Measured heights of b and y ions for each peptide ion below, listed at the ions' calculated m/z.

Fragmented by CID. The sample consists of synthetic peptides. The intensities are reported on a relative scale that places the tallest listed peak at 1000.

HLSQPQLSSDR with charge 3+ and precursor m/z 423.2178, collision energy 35
126.079:1 "b_2^2" | 175.119:52 "y_1" | 189.093:5 "y_3^2"
232.609:17 "y_4^2" | 233.624:14 "b_4^2" | 251.150:196 "b_2"
282.150:41 "b_5^2" | 289.151:118 "y_5^2" | 338.182:30 "b_3"
346.180:880 "b_6^2" | 353.180:16 "y_6^2" | 377.178:164 "y_3"
401.706:394 "y_7^2" | 402.722:1000 "b_7^2" | 446.238:171 "b_8^2"
464.210:840 "y_4" | 466.241:571 "b_4" | 509.252:504 "y_9^2"
547.267:46 "b_10^2" | 563.294:28 "b_5" | 577.294:913 "y_5"
691.352:219 "b_6" | 705.353:16 "y_6" | 802.405:3 "y_7"
804.436:2 "b_7" | 891.468:1 "b_8" | 1017.496:1 "y_9"

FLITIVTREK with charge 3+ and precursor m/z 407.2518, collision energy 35
147.113:2 "y_1" | 261.160:124 "b_2" | 267.156:2 "y_4^2"
276.155:18 "y_2" | 316.690:5 "y_5^2" | 373.232:17 "y_6^2"
374.244:10 "b_3" | 423.756:94 "y_7^2" | 432.257:2 "y_3"
472.800:1 "b_8^2" | 475.292:2 "b_4" | 480.298:1000 "y_8^2"
533.304:10 "y_4" | 536.840:79 "y_9^2" | 537.321:60 "b_9^2"
588.376:4 "b_5" | 632.373:12 "y_5" | 687.444:1 "b_6"
745.457:7 "y_6" | 788.492:1 "b_7" | 846.504:1 "y_7"
944.593:1 "b_8"

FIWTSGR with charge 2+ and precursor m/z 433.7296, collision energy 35
175.119:5 "y_1" | 232.140:15 "y_2" | 261.160:367 "b_2"
303.653:55 "y_5^2" | 319.172:53 "y_3" | 360.195:6 "y_6^2"
420.220:113 "y_4" | 447.239:40 "b_3" | 548.287:30 "b_4"
606.299:1000 "y_5" | 635.319:5 "b_5" | 692.340:2 "b_6"
719.383:9 "y_6"

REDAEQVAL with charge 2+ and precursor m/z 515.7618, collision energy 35
203.139:84 "y_2" | 286.151:10 "b_2" | 301.132:1 "b_5^2"
302.207:18 "y_3" | 365.162:10 "b_6^2" | 401.178:19 "b_3"
414.696:313 "b_7^2" | 430.266:24 "y_4" | 450.215:1000 "b_8^2"
472.215:24 "b_4" | 559.309:5 "y_5" | 601.258:19 "b_5"
630.346:2 "y_6" | 729.316:44 "b_6" | 745.373:17 "y_7"
828.385:193 "b_7" | 874.415:7 "y_8" | 899.422:76 "b_8"

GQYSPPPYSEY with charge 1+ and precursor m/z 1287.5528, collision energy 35
398.156:1 "y_3" | 436.183:1 "b_4" | 533.235:2 "b_5"
561.219:1 "y_4" | 630.288:6 "b_6" | 658.272:46 "y_5"
727.341:4 "b_7" | 755.325:226 "y_6" | 852.377:1000 "y_7"
890.404:35 "b_8" | 939.409:107 "y_8" | 977.436:67 "b_9"
1102.473:23 "y_9" | 1106.479:106 "b_10" | 1230.531:1 "y_10"

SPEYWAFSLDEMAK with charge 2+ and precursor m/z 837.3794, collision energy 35
314.135:104 "b_3" | 349.190:68 "y_3" | 397.192:32 "y_7^2"
470.726:11 "y_8^2" | 477.198:235 "b_4" | 478.233:188 "y_4"
506.244:13 "y_9^2" | 593.260:277 "y_5" | 663.277:419 "b_5"
680.816:65 "y_11^2" | 706.344:241 "y_6" | 734.314:468 "b_6"
745.337:80 "y_12^2" | 793.376:996 "y_7" | 881.383:299 "b_7"
940.444:859 "y_8" | 968.415:85 "b_8" | 1011.482:1000 "y_9"
1081.499:43 "b_9" | 1196.526:104 "b_10" | 1197.561:899 "y_10"
1325.568:56 "b_11" | 1360.624:259 "y_11" | 1456.609:45 "b_12"
1489.667:89 "y_12" | 1527.646:71 "b_13"

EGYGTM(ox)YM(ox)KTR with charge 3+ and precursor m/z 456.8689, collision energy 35
175.119:38 "y_1" | 187.071:6 "b_2" | 202.634:49 "y_3^2"
276.152:58 "y_4^2" | 276.167:58 "y_2" | 350.135:22 "b_3"
357.684:144 "y_5^2" | 404.262:10 "y_3" | 407.156:32 "b_4"
431.202:476 "y_6^2" | 481.725:718 "y_7^2" | 508.204:16 "b_5"
510.236:1000 "y_8^2" | 591.768:129 "y_9^2" | 597.744:26 "b_10^2"
620.278:41 "y_10^2" | 655.239:10 "b_6" | 714.360:7 "y_5"
962.443:2 "y_7" | 965.338:2 "b_8"

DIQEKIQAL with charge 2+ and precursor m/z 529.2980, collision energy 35
203.139:251 "y_2" | 229.118:176 "b_2" | 331.198:98 "y_3"
351.213:3 "y_6^2" | 357.177:143 "b_3" | 364.203:4 "b_6^2"
415.243:1000 "y_7^2" | 428.232:86 "b_7^2" | 444.282:89 "y_4"
463.751:730 "b_8^2" | 471.785:37 "y_8^2" | 486.219:141 "b_4"
572.377:145 "y_5" | 614.314:94 "b_5" | 701.419:385 "y_6"
727.398:196 "b_6" | 829.478:397 "y_7" | 855.457:594 "b_7"
926.494:196 "b_8"

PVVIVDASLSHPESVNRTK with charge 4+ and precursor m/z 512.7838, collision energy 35
147.113:2 "y_1" | 173.440:18 "y_4^3" | 197.128:328 "b_2"
248.160:9 "y_2" | 259.656:24 "y_4^2" | 296.197:246 "b_3"
309.190:22 "y_5^2" | 352.706:78 "y_6^2" | 356.525:8 "y_9^3"
385.535:48 "y_10^3" | 404.262:22 "y_3" | 409.281:290 "b_4"
417.227:19 "y_7^2" | 423.230:124 "y_11^3" | 452.241:335 "y_12^3"
465.754:196 "y_8^2" | 475.920:340 "y_13^3" | 508.349:2 "b_5"
518.305:29 "y_4" | 534.283:189 "y_9^2" | 547.285:230 "y_15^3"
577.799:938 "y_10^2" | 584.979:230 "y_16^3" | 608.340:14 "b_12^2"
617.373:22 "y_5" | 618.002:787 "y_17^3" | 623.376:402 "b_6"
634.341:774 "y_11^2" | 634.674:774 "b_18^3" | 651.025:47 "y_18^3"
672.862:43 "b_13^2" | 677.857:1000 "y_12^2" | 694.413:111 "b_7"
704.405:182 "y_6" | 713.376:251 "y_13^2" | 716.378:37 "b_14^2"
770.889:847 "y_14^2" | 781.445:83 "b_8" | 820.424:997 "y_15^2"
822.933:13 "b_16^2" | 876.966:122 "y_16^2" | 894.529:6 "b_9"
900.984:4 "b_17^2" | 930.500:53 "y_8" | 981.562:4 "b_10"